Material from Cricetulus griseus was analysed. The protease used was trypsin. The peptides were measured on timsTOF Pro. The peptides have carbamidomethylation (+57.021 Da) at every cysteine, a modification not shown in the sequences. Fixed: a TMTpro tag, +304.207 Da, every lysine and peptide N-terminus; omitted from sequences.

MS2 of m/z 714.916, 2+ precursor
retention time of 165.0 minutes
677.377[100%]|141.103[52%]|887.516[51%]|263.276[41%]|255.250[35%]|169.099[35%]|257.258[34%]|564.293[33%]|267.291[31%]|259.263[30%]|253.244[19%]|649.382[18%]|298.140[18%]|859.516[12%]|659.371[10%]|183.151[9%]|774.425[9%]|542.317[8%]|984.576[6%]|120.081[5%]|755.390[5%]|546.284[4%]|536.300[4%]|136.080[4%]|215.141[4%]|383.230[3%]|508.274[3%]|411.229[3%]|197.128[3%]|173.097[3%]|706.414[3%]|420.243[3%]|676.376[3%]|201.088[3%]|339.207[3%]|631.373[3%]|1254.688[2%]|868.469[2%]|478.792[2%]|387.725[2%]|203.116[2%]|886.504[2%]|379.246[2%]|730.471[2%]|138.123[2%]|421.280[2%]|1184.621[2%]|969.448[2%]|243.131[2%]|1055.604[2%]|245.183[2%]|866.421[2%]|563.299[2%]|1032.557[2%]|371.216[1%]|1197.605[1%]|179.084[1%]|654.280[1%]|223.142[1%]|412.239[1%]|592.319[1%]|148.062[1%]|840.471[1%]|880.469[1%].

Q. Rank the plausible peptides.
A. {"DGSIPLPAEIL": 0.99}

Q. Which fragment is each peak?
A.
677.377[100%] [b4]|141.103[52%] [unknown]|887.516[51%] [b6]|263.276[41%] [unknown]|255.250[35%] [unknown]|169.099[35%] [unknown]|257.258[34%] [unknown]|564.293[33%] [b3]|267.291[31%] [unknown]|259.263[30%] [unknown]|253.244[19%] [unknown]|649.382[18%] [a4]|298.140[18%] [int PAE]|859.516[12%] [a6]|659.371[10%] [b4-18]|183.151[9%] [unknown]|774.425[9%] [b5]|542.317[8%] [y5]|984.576[6%] [b7]|120.081[5%] [unknown]|755.390[5%] [unknown]|546.284[4%] [b3-18]|536.300[4%] [a3]|136.080[4%] [unknown]|215.141[4%] [unknown]|383.230[3%] [unknown]|508.274[3%] [int PLPAE]|411.229[3%] [unknown]|197.128[3%] [unknown]|173.097[3%] [unknown]|706.414[3%] [prec-17^2]|420.243[3%] [b1]|676.376[3%] [unknown]|201.088[3%] [unknown]|339.207[3%] [unknown]|631.373[3%] [unknown]|1254.688[2%] [unknown]|868.469[2%] [unknown]|478.792[2%] [unknown]|387.725[2%] [unknown]|203.116[2%] [unknown]|886.504[2%] [unknown]|379.246[2%] [unknown]|730.471[2%] [unknown]|138.123[2%] [unknown]|421.280[2%] [int IPLP]|1184.621[2%] [unknown]|969.448[2%] [unknown]|243.131[2%] [unknown]|1055.604[2%] [b8]|245.183[2%] [y2]|866.421[2%] [unknown]|563.299[2%] [unknown]|1032.557[2%] [unknown]|371.216[1%] [unknown]|1197.605[1%] [unknown]|179.084[1%] [unknown]|654.280[1%] [unknown]|223.142[1%] [unknown]|412.239[1%] [unknown]|592.319[1%] [unknown]|148.062[1%] [unknown]|840.471[1%] [unknown]|880.469[1%] [unknown].

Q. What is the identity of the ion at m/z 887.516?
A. That's b6 at m/z 887.516, in other words the first 6 residues (DGSIPL), charge 1+.

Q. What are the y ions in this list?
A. y2 and y5.